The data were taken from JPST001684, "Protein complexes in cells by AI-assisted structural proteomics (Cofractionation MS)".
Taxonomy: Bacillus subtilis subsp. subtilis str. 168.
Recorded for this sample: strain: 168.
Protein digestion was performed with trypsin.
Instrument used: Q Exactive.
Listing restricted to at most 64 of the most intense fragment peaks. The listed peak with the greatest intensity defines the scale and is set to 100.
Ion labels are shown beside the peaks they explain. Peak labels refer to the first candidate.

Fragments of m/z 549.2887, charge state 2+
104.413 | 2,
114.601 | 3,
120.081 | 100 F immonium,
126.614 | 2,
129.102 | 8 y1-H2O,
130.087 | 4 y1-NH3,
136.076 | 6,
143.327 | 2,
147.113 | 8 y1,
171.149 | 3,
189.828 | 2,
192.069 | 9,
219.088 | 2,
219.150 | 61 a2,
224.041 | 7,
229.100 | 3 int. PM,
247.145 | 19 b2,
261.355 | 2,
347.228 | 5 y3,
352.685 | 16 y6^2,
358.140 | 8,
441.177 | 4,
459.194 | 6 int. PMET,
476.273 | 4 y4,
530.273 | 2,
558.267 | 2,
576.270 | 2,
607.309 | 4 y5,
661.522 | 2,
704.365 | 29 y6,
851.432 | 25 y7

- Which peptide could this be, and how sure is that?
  {"FVFPMETVK": 0.99}

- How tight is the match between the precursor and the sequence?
  Expected m/z 549.2886; deviation +0.1 ppm.

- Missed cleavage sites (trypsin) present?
  There are none.

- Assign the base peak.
  Identity of m/z 120.081: F immonium - the immonium ion of phenylalanine.